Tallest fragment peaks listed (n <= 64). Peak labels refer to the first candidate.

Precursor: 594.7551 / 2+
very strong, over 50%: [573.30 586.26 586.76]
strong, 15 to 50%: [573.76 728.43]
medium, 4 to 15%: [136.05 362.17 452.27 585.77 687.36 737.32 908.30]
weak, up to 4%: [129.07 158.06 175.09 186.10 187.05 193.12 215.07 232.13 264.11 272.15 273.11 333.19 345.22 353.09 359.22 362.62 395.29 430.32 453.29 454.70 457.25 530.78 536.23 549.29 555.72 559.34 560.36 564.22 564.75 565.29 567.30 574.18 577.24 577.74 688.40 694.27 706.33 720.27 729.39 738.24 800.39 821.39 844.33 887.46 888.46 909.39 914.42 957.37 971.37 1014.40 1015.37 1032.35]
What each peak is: 175.09 [y1 +R], 232.13 [y2 +G], 452.27 [y4 +GY], 567.30 [y5 +D], 362.17 [y6++ +R], 737.32 [b6], 957.37 [b8 +GY], 1014.40 [b9 +G], 215.07 [y2-NH3], 821.39 [y7-NH3], 908.30 [y8-NH3], 333.19 [b3-H2O], 720.27 [b6-NH3], 585.77 [precursor-H2O++], 136.05 [imm(Y)], 453.29 [y4 isotope], 738.24 [b6 isotope], 909.39 [y8-NH3 isotope], 1015.37 [b9 isotope]
Candidates:
1) [Carbamyl]-GYSDRDGYGR - probable, 85%
Elemental formula: C48H69N17O19
Matched intensity: 21%
Bond coverage: 5 of 9
Source protein: RNA-binding motif protein, X chromosome (RBMX, P38159)
Position in protein: 259-268
Neutral mass: 1187.496 Da

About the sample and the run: Taxon: Homo sapiens. The digest was prepared with trypsin. Recorded with HCD fragmentation (instrument: Orbitrap Fusion Lumos). Expect fragment mass errors of up to 0.5 m/z.